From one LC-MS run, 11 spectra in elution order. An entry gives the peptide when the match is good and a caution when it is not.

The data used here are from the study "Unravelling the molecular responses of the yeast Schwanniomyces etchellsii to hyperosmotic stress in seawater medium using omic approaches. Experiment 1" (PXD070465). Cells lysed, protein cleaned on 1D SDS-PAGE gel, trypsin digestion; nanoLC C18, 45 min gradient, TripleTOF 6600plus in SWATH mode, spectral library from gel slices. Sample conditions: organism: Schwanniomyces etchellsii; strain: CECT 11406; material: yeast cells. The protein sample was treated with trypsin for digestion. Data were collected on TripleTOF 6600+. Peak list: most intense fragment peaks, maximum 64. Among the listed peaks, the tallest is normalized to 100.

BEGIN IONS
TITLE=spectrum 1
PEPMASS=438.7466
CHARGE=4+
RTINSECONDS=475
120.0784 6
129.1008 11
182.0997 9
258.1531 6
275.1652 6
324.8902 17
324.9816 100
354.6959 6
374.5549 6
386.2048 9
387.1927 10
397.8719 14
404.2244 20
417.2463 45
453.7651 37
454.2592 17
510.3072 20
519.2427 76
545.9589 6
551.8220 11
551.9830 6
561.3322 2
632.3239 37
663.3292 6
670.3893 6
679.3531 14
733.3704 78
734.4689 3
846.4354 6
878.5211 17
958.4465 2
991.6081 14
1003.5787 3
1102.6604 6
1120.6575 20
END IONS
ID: VKDKAQHVITLDQEK (confidence 90%)
Theoretical neutral mass: 1750.9577 Da
Peaks accounted for:
ion	m/z
y(4)	519.2427
y(5)	632.3239
y(6)	733.3704
b(6)	670.3893
b(7)²⁺	404.2244
b(8)²⁺	453.7651
b(9)²⁺	510.3072
b(10)	1120.6575
y(1)-H2O	129.1008
y(3)-H2O	386.2048
y(3)-NH3	387.1927
b(4)-NH3	454.2592
b(10)-H2O²⁺	551.8220

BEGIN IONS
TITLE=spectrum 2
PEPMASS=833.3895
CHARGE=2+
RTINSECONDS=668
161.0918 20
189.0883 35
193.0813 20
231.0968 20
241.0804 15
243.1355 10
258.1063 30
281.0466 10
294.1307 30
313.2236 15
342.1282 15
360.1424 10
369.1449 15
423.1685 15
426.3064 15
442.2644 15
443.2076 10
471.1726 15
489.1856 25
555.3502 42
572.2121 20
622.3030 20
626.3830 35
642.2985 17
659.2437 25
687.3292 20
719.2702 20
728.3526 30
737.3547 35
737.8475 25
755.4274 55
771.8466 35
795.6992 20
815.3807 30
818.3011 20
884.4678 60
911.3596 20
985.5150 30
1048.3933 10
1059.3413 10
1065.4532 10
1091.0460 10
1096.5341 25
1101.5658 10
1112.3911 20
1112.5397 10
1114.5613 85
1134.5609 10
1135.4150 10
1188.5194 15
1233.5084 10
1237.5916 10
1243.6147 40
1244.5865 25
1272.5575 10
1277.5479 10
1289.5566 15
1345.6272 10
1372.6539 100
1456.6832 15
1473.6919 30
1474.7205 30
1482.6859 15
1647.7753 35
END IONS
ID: IAKLEAEETEEETSS (confidence 99%)
Theoretical neutral mass: 1664.7629 Da
Peaks accounted for:
ion	m/z
y(2)	193.0813
y(3)	294.1307
y(4)	423.1685
y(8)	911.3596
b(3)	313.2236
b(4)	426.3064
b(5)	555.3502
b(6)	626.3830
b(7)	755.4274
b(8)	884.4678
b(9)	985.5150
b(10)	1114.5613
b(11)	1243.6147
b(11)²⁺	622.3030
b(12)	1372.6539
b(13)	1473.6919
b(13)²⁺	737.3547
b(10)-H2O	1096.5341
b(13)-NH3	1456.6832
b(13)-H2O²⁺	728.3526
TS-CO internal	161.0918
TS internal	189.0883
ET internal	231.0968
LE internal	243.1355
EET-H2O internal	342.1282
EET internal	360.1424
AKLE internal	442.2644

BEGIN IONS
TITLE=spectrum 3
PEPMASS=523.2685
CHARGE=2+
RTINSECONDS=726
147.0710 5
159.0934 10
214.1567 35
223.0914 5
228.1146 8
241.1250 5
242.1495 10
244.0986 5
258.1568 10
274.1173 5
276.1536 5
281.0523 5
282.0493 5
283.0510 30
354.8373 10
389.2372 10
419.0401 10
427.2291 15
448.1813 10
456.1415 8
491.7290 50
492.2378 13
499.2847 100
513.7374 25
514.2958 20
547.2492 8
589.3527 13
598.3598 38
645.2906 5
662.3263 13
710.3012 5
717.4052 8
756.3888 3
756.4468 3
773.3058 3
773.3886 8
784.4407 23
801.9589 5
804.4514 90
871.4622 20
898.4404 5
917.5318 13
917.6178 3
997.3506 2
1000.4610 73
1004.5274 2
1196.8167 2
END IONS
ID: SSSWVPPSAK (confidence 90%)
Theoretical neutral mass: 1044.5240 Da
Peaks accounted for:
ion	m/z
y(5)	499.2847
y(6)	598.3598
y(7)	784.4407
y(8)	871.4622
b(4)	448.1813
b(5)	547.2492
y(8)-H2O²⁺	427.2291
immonium W	159.0934

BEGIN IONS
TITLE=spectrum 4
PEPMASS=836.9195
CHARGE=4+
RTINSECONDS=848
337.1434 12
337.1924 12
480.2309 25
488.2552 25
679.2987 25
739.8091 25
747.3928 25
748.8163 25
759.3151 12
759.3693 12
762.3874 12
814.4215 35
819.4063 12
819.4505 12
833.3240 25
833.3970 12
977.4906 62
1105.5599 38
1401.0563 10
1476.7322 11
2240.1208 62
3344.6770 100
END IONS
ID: RPAYPQTYQPQLADKTHPTKDHSSFFQR (confidence 60%)
Peaks accounted for:
ion	m/z
y(19)	2240.1208
y(19)³⁺	747.3928
b(4)	488.2552
b(7)	814.4215
b(8)	977.4906
b(9)	1105.5599
b(8)-H2O²⁺	480.2309
parent	3344.6770

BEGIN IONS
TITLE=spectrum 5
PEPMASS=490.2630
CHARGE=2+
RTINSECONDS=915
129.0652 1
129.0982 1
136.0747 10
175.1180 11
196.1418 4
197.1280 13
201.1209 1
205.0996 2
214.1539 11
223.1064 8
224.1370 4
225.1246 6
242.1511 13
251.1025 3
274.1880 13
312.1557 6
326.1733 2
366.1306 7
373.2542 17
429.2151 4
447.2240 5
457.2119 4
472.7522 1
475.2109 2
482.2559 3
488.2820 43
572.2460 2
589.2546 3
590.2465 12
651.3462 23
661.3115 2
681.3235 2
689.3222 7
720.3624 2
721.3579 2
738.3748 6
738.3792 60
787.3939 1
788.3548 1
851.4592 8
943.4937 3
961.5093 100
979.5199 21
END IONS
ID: QLSYDVVR (confidence 99%)
Theoretical neutral mass: 978.5134 Da
Peaks accounted for:
ion	m/z
y(1)	175.1180
y(2)	274.1880
y(3)	373.2542
y(4)	488.2820
y(5)	651.3462
y(5)²⁺	326.1733
y(6)	738.3792
y(7)	851.4592
b(2)	242.1511
y(6)-H2O	720.3624
y(6)-NH3	721.3579
b(2)-H2O	224.1370
b(2)-NH3	225.1246
b(3)-NH3	312.1557
b(4)-NH3	475.2109
b(5)-H2O	589.2546
b(5)-NH3	590.2465
b(6)-NH3	689.3222
b(7)-H2O	787.3939
a(2)	214.1539
parent	979.5199
LS internal	201.1209
SY-CO internal	223.1064
SY internal	251.1025
SYD internal	366.1306
immonium Y	136.0747

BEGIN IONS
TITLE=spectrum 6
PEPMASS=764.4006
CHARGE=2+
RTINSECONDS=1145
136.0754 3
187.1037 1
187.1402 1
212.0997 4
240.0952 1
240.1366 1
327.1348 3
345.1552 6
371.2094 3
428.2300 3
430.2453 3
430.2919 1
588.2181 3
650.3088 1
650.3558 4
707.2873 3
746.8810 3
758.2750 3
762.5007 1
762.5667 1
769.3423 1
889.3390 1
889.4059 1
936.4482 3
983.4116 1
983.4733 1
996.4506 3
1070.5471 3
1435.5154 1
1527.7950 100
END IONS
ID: WTGIPIGEEDRVR (confidence 90%)
Theoretical neutral mass: 1526.7841 Da
Peaks accounted for:
ion	m/z
y(3)	430.2919
y(9)	1070.5471
b(3)	345.1552
b(9)	983.4733
b(6)-H2O	650.3558
parent	1527.7950

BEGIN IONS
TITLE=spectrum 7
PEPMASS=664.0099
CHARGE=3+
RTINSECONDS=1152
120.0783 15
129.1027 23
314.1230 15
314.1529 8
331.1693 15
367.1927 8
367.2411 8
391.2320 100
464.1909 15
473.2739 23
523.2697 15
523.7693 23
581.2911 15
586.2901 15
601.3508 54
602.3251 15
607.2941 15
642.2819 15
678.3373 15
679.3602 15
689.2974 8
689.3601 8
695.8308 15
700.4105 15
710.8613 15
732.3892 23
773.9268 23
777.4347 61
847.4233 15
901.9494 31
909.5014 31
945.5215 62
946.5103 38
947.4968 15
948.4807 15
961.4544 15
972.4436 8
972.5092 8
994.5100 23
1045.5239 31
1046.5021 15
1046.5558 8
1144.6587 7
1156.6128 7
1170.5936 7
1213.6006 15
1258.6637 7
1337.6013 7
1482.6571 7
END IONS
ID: LAQHEVVPAPTDMGALANR (confidence 90%)
Theoretical neutral mass: 1989.0102 Da
Peaks accounted for:
ion	m/z
y(4)	473.2739
y(6)	601.3508
y(7)	732.3892
y(8)	847.4233
y(9)	948.4807
y(10)	1045.5239
y(10)²⁺	523.2697
y(12)	1213.6006
y(12)²⁺	607.2941
b(7)	777.4347
b(9)	945.5215
b(12)	1258.6637
b(6)-NH3²⁺	331.1693
VVPA internal	367.2411

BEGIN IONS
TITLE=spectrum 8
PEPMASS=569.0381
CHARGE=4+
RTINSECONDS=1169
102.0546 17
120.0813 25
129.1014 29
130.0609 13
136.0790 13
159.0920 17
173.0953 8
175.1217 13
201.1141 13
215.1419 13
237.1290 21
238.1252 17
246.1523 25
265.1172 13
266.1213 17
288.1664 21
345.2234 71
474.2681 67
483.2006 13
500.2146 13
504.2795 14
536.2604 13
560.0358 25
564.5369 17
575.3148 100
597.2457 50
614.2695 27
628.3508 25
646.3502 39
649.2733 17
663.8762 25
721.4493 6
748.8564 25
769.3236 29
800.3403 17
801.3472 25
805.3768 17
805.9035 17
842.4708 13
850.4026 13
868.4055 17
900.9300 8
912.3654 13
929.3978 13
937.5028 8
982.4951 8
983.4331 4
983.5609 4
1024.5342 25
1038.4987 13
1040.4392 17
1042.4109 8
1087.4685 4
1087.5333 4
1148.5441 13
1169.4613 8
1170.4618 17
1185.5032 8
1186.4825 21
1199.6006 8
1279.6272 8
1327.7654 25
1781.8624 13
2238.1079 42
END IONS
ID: QHYANWEQEKVTLATEVAR (confidence 99%)
Theoretical neutral mass: 2272.1236 Da
Peaks accounted for:
ion	m/z
y(1)	175.1217
y(2)	246.1523
y(3)	345.2234
y(4)	474.2681
y(5)	575.3148
y(5)²⁺	288.1664
y(6)	646.3502
b(2)	266.1213
b(5)	614.2695
b(6)	800.3403
b(7)	929.3978
b(9)	1186.4825
y(6)-H2O	628.3508
y(8)-H2O	842.4708
y(12)-H2O²⁺	663.8762
b(4)-NH3	483.2006
b(5)-NH3	597.2457
b(7)-NH3	912.3654
b(8)-NH3	1040.4392
b(9)-NH3	1169.4613
b(10)-NH3²⁺	649.2733
b(12)-H2O²⁺	748.8564
b(13)-H2O²⁺	805.3768
b(15)-H2O	1781.8624
a(2)	238.1252
parent-H2O⁴⁺	564.5369
immonium E	102.0546
immonium W	159.0920

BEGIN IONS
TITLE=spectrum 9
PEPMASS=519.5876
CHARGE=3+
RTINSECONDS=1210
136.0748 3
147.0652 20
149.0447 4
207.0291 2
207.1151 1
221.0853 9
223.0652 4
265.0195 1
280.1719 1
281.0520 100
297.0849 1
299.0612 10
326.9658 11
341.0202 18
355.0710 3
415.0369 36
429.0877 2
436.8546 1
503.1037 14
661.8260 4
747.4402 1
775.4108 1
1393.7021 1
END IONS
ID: YAGDGGVYGWDLKR (confidence 60%)
Peaks accounted for:
ion	m/z
y(12)²⁺	661.8260
y(13)	1393.7021
a(2)	207.1151
immonium Y	136.0748

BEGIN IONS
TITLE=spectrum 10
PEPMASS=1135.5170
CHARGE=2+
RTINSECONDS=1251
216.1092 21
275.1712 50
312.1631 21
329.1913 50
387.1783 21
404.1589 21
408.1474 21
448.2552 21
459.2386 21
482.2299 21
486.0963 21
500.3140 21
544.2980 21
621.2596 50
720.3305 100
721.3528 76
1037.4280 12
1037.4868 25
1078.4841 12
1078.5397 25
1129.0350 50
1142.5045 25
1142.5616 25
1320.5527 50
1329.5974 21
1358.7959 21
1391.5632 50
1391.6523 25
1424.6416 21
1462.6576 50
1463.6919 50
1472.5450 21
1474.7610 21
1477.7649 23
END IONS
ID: QSLFSSASAADQEEVVADC[Carbamidomethyl]QK (confidence 90%)
Theoretical neutral mass: 2269.0169 Da
Peaks accounted for:
ion	m/z
y(2)	275.1712
y(5)	621.2596
y(6)	720.3305
y(11)	1320.5527
y(13)	1462.6576
b(7)	721.3528

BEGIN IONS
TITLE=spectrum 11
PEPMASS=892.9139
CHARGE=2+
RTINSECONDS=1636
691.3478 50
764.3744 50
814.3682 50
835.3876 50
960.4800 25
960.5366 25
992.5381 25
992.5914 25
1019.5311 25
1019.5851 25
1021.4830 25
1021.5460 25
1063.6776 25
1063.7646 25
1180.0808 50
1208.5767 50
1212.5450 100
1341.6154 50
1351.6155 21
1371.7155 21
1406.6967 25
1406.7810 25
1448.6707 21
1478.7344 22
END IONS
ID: IGSSVEFDWC[Carbamidomethyl]AVSTAR (confidence 90%)
Theoretical neutral mass: 1783.8199 Da
Peaks accounted for:
ion	m/z
y(7)	764.3744
y(10)	1212.5450
y(11)	1341.6154
b(8)	835.3876
b(9)	1021.4830
b(12)	1351.6155